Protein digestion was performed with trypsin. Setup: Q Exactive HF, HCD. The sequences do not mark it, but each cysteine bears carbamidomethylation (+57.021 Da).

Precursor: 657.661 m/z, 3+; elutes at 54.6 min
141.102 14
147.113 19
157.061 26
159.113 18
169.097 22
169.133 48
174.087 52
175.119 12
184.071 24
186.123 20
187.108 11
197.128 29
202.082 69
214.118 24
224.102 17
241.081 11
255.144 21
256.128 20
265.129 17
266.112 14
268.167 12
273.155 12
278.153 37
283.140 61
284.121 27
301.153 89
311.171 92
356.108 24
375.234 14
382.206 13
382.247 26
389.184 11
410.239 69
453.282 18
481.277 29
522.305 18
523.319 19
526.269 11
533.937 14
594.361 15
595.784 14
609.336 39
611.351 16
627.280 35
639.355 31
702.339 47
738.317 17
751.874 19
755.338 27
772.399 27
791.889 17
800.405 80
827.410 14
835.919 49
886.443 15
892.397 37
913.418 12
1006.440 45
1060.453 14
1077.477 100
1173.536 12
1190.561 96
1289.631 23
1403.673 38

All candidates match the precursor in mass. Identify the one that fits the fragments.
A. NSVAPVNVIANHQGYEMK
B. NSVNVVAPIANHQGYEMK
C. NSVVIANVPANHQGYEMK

Choice A, NSVAPVNVIANHQGYEMK. The b and y ions that match come to 17 for A, 12 for B and 10 for C.

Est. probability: 0.99
Fragment ions: 1077.48 -> y9, 1190.56 -> y10, 311.17 -> internal PVN, 301.15 -> b3, 800.41 -> y14++, 202.08 -> b2, 410.24 -> internal PVNV, 283.14 -> b3-H2O, 174.09 -> a2, 835.92 -> y15++, 169.13 -> internal PV-CO, 702.34 -> y12++, 1006.44 -> y8, 1403.67 -> y12, 892.40 -> y7, 278.15 -> y2, 627.28 -> y5, 197.13 -> internal PV, 755.34 -> y6, 284.12 -> b3-NH3, 214.12 -> internal VN, 184.07 -> b2-H2O, 1289.63 -> y11, 169.10 -> internal AP, 186.12 -> internal VN-CO, 147.11 -> y1, 751.87 -> y13++, 523.32 -> internal PVNVI, 159.11 -> internal SV-CO, 738.32 -> y6-NH3, 791.89 -> y14-NH3++, 594.36 -> internal PVNVIA, 141.10 -> internal AP-CO, 595.78 -> y10++, 1060.45 -> y9-NH3, 827.41 -> y15-NH3++, 382.21 -> internal APVN, 268.17 -> internal VAP, 1173.54 -> y10-NH3, 273.16 -> a3, 187.11 -> internal SV, 389.18 -> y3-H2O